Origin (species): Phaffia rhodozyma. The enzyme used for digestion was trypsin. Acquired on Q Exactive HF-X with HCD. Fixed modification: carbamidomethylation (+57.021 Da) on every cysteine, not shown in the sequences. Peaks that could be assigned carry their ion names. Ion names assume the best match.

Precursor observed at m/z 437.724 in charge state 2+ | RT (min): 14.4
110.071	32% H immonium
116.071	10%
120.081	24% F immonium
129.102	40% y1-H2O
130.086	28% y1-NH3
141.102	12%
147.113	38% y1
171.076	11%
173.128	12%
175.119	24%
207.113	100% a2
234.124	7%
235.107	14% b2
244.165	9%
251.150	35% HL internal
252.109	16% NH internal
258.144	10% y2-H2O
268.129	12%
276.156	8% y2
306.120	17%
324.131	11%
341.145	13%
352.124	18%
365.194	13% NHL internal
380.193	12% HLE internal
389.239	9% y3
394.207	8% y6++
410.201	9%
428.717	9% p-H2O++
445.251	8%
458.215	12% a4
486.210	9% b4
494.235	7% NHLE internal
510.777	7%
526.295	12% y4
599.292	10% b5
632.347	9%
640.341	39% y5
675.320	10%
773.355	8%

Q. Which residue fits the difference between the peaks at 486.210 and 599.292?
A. The gap equals 113.082 and corresponds to leucine or isoleucine (L/I), which has a residue mass of 113.084.

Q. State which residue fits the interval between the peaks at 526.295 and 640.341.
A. The gap amounts to 114.046; the matching residue is asparagine (N) at residue mass 114.043.

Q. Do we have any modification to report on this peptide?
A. Modifications to report: none.

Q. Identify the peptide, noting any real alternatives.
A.
#1 SFNHLEK, near certain

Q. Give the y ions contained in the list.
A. y1, y2, y3, y4, y5 and y6.